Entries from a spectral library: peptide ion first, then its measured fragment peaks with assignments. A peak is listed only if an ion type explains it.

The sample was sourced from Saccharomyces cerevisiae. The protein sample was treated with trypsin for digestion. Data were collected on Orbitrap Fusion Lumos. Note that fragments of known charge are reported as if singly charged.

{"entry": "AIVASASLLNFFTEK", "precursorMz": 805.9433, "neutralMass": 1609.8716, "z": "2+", "peaks": {"185.129": [72, "b2"], "258.146": [40, "y2-H2O"], "284.197": [48, "b3"], "671.344": [30, "y5"], "785.389": [33, "y6"], "898.471": [30, "y7"], "1098.585": [100, "y9"], "1169.618": [36, "y10"], "1256.649": [74, "y11"], "1327.692": [65, "y12"]}}
ID confidence: confident, 99%

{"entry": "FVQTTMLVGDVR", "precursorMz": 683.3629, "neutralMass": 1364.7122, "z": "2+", "peaks": {"219.150": [56, "a2"], "247.145": [19, "b2"], "274.188": [92, "y2"], "375.204": [11, "b3"], "446.237": [25, "y4"], "545.306": [35, "y5"], "658.390": [43, "y6"], "789.431": [49, "y7"], "890.478": [64, "y8"], "991.527": [100, "y9"], "1101.575": [34, "y10-H2O"], "1102.561": [22, "y10-NH3"], "1119.585": [65, "y10"]}}
ID confidence: confident, 99%

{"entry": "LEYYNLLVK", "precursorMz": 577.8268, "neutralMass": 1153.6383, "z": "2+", "peaks": {"215.139": [68, "a2"], "243.134": [36, "b2"], "246.182": [9, "y2"], "278.114": [6, "int YN"], "299.140": [6, "int YY-CO"], "327.134": [3, "int YY"], "341.219": [6, "int NLL"], "359.266": [11, "y3"], "391.199": [9, "int YNL"], "441.178": [15, "int YYN"], "472.350": [6, "y4"], "504.283": [6, "int YNLL"], "554.262": [14, "int YYNL"], "586.394": [16, "y5"], "665.294": [4, "b5-H2O"], "683.305": [3, "b5"], "749.457": [32, "y6"], "796.388": [3, "b6"], "912.520": [100, "y7"], "1023.551": [7, "y8-H2O"], "1041.563": [32, "y8"]}}
ID confidence: confident, 99%

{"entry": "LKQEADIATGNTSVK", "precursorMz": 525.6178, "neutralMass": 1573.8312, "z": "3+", "peaks": {"201.123": [7, "int DI-CO"], "229.119": [4, "int DI"], "242.186": [7, "b2"], "246.181": [4, "y2"], "258.109": [4, "int QE"], "329.146": [5, "int QEA"], "333.214": [6, "y3"], "343.180": [12, "b6²⁺"], "370.245": [4, "b3"], "380.204": [10, "y8-H2O²⁺"], "434.263": [5, "y4"], "444.173": [10, "int QEAD"], "519.615": [4, "precursor-H2O³⁺"], "548.305": [8, "y5"], "570.329": [5, "b5"], "605.327": [59, "y6"], "685.353": [71, "b6"], "688.359": [8, "y7-H2O"], "706.375": [100, "y7"], "759.401": [38, "y8-H2O"], "777.412": [50, "y8"], "798.438": [24, "b7"], "869.472": [10, "b8"]}}
ID confidence: confident, 99%